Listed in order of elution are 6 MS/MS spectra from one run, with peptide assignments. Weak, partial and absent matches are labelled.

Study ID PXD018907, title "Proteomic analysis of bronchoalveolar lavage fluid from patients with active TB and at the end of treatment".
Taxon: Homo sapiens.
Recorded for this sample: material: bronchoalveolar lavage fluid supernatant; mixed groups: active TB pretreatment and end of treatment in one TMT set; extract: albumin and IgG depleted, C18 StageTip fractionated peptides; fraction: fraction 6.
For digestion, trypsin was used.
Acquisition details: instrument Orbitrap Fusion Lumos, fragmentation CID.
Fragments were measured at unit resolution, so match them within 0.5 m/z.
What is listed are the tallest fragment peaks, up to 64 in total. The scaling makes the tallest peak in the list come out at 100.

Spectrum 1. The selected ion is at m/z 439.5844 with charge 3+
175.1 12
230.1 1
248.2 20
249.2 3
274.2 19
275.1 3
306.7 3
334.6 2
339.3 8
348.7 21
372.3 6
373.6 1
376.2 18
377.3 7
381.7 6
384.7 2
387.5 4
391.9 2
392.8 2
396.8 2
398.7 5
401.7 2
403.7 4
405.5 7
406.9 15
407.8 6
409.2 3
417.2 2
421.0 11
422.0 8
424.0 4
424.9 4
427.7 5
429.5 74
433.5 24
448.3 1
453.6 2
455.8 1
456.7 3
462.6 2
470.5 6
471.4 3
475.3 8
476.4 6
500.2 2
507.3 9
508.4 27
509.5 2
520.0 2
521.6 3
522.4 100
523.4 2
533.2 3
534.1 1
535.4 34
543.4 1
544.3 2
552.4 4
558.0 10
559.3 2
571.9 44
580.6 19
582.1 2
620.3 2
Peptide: none found

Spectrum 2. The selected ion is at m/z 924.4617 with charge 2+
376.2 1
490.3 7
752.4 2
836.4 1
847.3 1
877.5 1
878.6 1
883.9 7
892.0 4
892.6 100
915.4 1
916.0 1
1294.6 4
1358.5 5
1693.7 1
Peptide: [+229.1629]-FQC[+57.0215]GNM[+15.9949]IFDNK[+229.1629]
ID confidence: 0.90
Other possibilities: nothing close
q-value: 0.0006 | Protein: Receptor-type tyrosine-protein phosphatase C (PTPRC, P08575) | Protein's organism: Homo sapiens | Stretches of unproven order: F1-N5, M6-I7, F8-D9
Identified fragments: 376.2 [y1], 490.3 [y2], 752.4 [y4], 836.4 [b5], 1358.5 [b9]

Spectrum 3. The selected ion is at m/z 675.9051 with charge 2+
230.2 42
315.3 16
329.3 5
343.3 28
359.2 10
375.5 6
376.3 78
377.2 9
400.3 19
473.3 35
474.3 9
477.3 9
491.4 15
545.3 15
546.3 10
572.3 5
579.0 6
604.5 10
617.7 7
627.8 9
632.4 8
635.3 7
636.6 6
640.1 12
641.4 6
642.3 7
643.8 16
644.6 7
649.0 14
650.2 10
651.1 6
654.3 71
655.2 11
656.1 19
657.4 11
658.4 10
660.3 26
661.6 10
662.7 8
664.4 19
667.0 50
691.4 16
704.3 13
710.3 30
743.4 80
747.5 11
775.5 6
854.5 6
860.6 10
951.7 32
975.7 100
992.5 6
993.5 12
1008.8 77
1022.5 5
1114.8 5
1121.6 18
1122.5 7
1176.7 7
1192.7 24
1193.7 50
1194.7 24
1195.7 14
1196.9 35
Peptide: [+229.1629]-LGPYSLDK[+229.1629]
ID confidence: 0.98
Other possibilities: nothing close
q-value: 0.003 | Protein: Mucin-16 (MUC16, Q8WXI7) | Protein's organism: Homo sapiens | Stretches of unproven order: none
Identified fragments: 376.3 [y1], 491.4 [y2], 604.5 [y3], 691.4 [y4], 854.5 [y5], 951.7 [y6], 1008.8 [y7], 343.3 [b1], 400.3 [b2], 660.3 [b4], 747.5 [b5], 860.6 [b6], 975.7 [b7], 473.3 [y2-H2O], 642.3 [b4-H2O], 315.3 [a1], 632.4 [a4], 667.0 [precursor-H2O 2+], 377.2 [y1 M+1], 474.3 [y2-H2O M+1]

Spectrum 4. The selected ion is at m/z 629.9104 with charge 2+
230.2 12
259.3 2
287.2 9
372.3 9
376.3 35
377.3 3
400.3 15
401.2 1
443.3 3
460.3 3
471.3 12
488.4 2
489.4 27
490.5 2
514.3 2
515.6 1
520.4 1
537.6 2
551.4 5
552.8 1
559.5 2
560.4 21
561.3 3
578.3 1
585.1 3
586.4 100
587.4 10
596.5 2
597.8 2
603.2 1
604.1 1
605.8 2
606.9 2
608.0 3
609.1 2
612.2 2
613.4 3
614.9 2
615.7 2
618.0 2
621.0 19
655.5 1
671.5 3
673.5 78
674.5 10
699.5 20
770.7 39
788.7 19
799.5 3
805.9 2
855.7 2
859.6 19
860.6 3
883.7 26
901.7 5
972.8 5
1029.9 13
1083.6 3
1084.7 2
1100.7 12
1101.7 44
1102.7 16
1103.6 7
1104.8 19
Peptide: [+229.1629]-GLADLAIK[+229.1629]
ID confidence: 0.99
Other possibilities: nothing close
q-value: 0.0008 | Protein: Polyunsaturated fatty acid lipoxygenase ALOX15 (ALOX15, P16050) | Protein's organism: Homo sapiens | Stretches of unproven order: none
Identified fragments: 376.3 [y1], 489.4 [y2], 560.4 [y3], 673.5 [y4], 788.7 [y5], 859.6 [y6], 972.8 [y7], 287.2 [b1], 400.3 [b2], 471.3 [b3], 586.4 [b4], 699.5 [b5], 770.7 [b6], 883.7 [b7], 259.3 [a1], 372.3 [a2], 443.3 [a3], 671.5 [a5], 621.0 [precursor-H2O 2+], 377.3 [y1 M+1], 401.2 [b2 M+1], 490.5 [y2 M+1], 561.3 [y3 M+1], 587.4 [b4 M+1], 674.5 [y4 M+1], 860.6 [y6 M+1]

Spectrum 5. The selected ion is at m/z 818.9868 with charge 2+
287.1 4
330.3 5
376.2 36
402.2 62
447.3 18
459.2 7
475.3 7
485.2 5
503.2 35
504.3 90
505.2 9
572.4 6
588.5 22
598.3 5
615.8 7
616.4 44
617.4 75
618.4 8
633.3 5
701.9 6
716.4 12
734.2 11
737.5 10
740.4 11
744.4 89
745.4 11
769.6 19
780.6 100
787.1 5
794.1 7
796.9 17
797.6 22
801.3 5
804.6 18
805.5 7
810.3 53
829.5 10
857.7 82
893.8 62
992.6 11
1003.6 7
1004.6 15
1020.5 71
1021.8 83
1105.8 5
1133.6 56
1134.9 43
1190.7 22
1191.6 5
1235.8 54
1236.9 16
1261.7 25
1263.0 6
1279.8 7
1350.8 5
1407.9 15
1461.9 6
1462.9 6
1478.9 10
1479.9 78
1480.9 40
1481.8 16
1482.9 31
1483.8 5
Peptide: [+229.1629]-GDTIQLYLGAK[+229.1629]
ID confidence: 0.99
Other possibilities: nothing close
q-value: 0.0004 | Protein: BPI fold-containing family B member 1 (BPIFB1, Q8TDL5) | Protein's organism: Homo sapiens | Stretches of unproven order: none
Identified fragments: 376.2 [y1], 447.3 [y2], 504.3 [y3], 617.4 [y4], 780.6 [y5], 893.8 [y6], 1021.8 [y7], 1235.8 [y9], 1350.8 [y10], 287.1 [b1], 402.2 [b2], 503.2 [b3], 616.4 [b4], 744.4 [b5], 857.7 [b6], 1020.5 [b7], 1133.6 [b8], 1190.7 [b9], 1261.7 [b10], 1004.6 [y7-NH3], 485.2 [b3-H2O], 598.3 [b4-H2O], 1003.6 [b7-NH3], 475.3 [a3], 588.5 [a4], 829.5 [a6], 992.6 [a7], 810.3 [precursor-H2O 2+], 505.2 [y3 M+1], 745.4 [b5 M+1], 1191.6 [b9 M+1], 1236.9 [y9 M+1]

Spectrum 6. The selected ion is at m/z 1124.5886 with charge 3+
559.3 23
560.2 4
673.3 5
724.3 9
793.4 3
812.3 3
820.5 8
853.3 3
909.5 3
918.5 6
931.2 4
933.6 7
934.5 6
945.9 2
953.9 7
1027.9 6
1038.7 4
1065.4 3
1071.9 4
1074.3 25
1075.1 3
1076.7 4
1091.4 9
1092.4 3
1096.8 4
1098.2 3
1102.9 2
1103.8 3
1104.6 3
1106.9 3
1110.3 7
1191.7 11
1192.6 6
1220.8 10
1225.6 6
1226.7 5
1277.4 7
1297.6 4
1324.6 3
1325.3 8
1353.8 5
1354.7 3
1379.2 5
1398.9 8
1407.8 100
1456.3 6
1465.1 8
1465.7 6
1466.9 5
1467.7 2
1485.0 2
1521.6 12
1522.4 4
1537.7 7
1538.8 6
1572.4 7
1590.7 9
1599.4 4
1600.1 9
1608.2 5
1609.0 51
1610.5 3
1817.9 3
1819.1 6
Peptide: no reliable match